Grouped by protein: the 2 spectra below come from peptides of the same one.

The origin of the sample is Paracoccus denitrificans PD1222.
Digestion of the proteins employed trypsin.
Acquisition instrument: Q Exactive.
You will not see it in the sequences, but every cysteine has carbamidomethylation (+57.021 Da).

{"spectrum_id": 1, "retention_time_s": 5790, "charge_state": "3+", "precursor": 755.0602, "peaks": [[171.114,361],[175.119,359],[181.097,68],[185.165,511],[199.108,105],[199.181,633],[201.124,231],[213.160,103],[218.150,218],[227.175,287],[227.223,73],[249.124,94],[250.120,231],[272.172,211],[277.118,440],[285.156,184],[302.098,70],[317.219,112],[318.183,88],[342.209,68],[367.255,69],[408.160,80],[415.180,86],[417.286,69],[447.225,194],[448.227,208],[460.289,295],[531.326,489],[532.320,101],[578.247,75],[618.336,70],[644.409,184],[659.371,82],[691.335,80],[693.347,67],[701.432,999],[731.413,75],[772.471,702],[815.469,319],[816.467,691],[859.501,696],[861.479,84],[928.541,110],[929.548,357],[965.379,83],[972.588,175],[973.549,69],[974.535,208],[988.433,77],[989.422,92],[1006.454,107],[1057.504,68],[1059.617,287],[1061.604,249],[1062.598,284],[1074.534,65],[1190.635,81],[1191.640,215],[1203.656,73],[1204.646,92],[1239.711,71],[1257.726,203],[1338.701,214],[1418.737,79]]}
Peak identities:
- y1, 175.119
- y4, 460.289
- y5, 531.326
- y6, 644.409
- y7, 701.432
- y8, 772.471
- y9, 859.501
- y10, 972.588
- y11, 1059.617
- y13, 1257.726
- b2, 227.175
- b6, 691.335
- b9, 1006.454
- y3-NH3, 342.209
- y13-H2O, 1239.711
- b9-H2O, 988.433
- b9-NH3, 989.422
- a2, 199.181
- GL internal, 171.114
- PT-H2O internal, 181.097
- PT internal, 199.108
- SL internal, 201.124
- DDA internal, 302.098
- IDDA internal, 415.180
Candidate: LIDDAYNSNPTSLSAGLATLAR (confident, 99%)

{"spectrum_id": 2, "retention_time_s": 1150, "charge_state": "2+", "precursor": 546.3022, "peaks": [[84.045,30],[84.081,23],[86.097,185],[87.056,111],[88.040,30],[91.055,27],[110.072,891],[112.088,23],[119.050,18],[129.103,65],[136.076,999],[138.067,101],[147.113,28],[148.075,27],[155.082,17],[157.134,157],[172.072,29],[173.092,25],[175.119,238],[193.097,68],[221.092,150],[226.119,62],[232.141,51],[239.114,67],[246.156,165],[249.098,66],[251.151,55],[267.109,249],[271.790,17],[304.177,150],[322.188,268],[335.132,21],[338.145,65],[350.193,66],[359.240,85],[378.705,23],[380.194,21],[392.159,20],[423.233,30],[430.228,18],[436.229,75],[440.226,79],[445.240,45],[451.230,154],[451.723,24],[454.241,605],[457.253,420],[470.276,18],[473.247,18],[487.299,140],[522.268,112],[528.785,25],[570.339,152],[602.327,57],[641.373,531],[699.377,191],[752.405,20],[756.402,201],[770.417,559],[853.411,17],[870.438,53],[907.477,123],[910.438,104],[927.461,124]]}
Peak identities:
- y1, 175.119
- y2, 232.141
- y4, 457.253
- y5, 570.339
- y6, 641.373
- y7, 770.417
- y8, 907.477
- y8^2, 454.241
- b3, 322.188
- b4, 451.230
- b5, 522.268
- y4-NH3, 440.226
- y7-H2O, 752.405
- y8-H2O^2, 445.240
- b3-H2O, 304.177
- a2, 157.134
- a4, 423.233
- PQ internal, 226.119
- HE-CO internal, 239.114
- HE-H2O internal, 249.098
- LH internal, 251.151
- HE internal, 267.109
- HEA internal, 338.145
- LHE internal, 380.194
- imm E-H2O, 84.045
- imm L/I, 86.097
- imm H, 110.072
- imm R-NH3, 112.088
Candidate: ALHEALPQGR (confident, 99%)
Another precursor seems to contribute: YGNGPDQIAR, charge 2, m/z 545.77; its peaks: b2 221.092, y2 246.156, y3 359.240, b4 392.159, y4 487.299, y5 602.327, y6 699.377, y7 756.402, y8 870.438, y9 927.461

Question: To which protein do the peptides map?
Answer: UDP-N-acetylmuramoyl-tripeptide--D-alanyl-D-alanine ligase (murF, A1AZK5).

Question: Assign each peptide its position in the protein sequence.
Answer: LIDDAYNSNPTSLSAGLATLAR (327-348), ALHEALPQGR (396-405).

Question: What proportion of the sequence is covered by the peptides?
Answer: 7% of the protein: 32 of 461 residues.